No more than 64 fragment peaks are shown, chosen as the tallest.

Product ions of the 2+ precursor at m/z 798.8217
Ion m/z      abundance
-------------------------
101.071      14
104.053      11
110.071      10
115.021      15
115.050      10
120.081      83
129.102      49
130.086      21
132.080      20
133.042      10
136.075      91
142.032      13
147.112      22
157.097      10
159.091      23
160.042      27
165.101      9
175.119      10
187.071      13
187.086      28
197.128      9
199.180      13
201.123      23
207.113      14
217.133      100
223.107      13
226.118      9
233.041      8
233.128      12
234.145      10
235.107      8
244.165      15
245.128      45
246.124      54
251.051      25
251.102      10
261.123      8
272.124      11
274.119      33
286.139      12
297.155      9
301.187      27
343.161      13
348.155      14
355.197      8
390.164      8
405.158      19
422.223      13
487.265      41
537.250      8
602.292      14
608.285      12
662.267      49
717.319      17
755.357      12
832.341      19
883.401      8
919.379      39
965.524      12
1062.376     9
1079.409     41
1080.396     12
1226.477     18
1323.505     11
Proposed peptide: SWPFC(+57.02)SDDDWGPK, 99%
Error: -3.9 ppm; Share of listed intensity explained: 45%; Bonds covered: 11 of 12; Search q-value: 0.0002; Taxon: Salmo salar; Observed mass: 1595.629 Da; Order taken from the database: S1-W2
Ions assigned: y1 +K at 147.112, y2 +P at 244.165, y3 +G at 301.187, y4 +W at 487.265, y5 +D at 602.292, y6 +D at 717.319, y7 +D at 832.341, y8 +S at 919.379, y9 +C(+57.02) at 1079.409, y10 +F at 1226.477, y11++ +P at 662.267, b2 +SW at 274.119, y1-H2O at 129.102, y1-NH3 at 130.086, y9-NH3 at 1062.376, a2 at 246.124, int(PFC(+57.02)) at 405.158, imm. F at 120.081, imm. C(cam) at 133.042, imm. W at 159.091

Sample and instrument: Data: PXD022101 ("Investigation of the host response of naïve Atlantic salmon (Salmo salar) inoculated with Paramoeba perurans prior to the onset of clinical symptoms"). organism=Salmo salar. The peptides result from digestion with trypsin. MS instrument: Q Exactive | fragmentation: HCD.